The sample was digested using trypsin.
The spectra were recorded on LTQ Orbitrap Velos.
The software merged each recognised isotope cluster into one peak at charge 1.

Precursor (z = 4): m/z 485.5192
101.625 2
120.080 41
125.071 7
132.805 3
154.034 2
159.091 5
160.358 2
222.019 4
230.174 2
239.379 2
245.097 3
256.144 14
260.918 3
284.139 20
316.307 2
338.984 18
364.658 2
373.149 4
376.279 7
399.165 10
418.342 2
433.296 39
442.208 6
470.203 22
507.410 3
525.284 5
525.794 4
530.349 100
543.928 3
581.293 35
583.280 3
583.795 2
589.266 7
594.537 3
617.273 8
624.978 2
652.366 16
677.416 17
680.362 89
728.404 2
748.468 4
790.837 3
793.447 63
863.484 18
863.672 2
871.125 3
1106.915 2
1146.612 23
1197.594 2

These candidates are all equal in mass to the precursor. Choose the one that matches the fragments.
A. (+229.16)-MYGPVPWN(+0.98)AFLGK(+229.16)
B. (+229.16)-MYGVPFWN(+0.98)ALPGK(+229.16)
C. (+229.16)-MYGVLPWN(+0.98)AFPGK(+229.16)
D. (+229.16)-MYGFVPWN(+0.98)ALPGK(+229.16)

C fits best.

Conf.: 98%
Fragment annotation: y1 (376.279), y2 (433.296), y3 (530.349), y4 (677.416), y6 (863.484), y7++ (525.284), y8 (1146.612), b3 (581.293), b4 (680.362), b5 (793.447), a4 (652.366), PW-CO internal (256.144), PW internal (284.139), WN(+0.98)A internal (373.149), PWN(+0.98) internal (399.165), PWN(+0.98)A internal (470.203), PWN(+0.98)AF internal (617.273), immonium F (120.080), immonium W (159.091)